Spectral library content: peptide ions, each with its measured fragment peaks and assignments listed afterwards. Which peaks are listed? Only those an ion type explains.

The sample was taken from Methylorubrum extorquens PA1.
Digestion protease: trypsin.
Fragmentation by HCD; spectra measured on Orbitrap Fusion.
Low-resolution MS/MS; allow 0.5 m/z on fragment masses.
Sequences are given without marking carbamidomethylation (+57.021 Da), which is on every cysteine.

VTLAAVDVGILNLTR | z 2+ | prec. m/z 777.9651
#1 296.2  372 "b3-H2O"
#2 385.2  180 "b4"
#3 438.3  273 "b5-H2O"
#4 503.4  334 "y4"
#5 537.5  115 "b6-H2O"
#6 555.5  107 "b6"
#7 616.5  211 "y5"
#8 652.4  101 "b7-H2O"
#9 729.6  159 "y6"
#10 768.8  340 "prec-H2O(2+)"
#11 786.5  999 "y7"
#12 885.6  261 "y8"
#13 1000.6  862 "y9"
#14 1001.6  216 "y9 isotope"
#15 1099.7  450 "y10"
#16 1100.7  120 "y10 isotope"
#17 1170.6  203 "y11"
#18 1171.7  146 "y11 isotope"
#19 1241.9  174 "y12"
Confidence: 0.99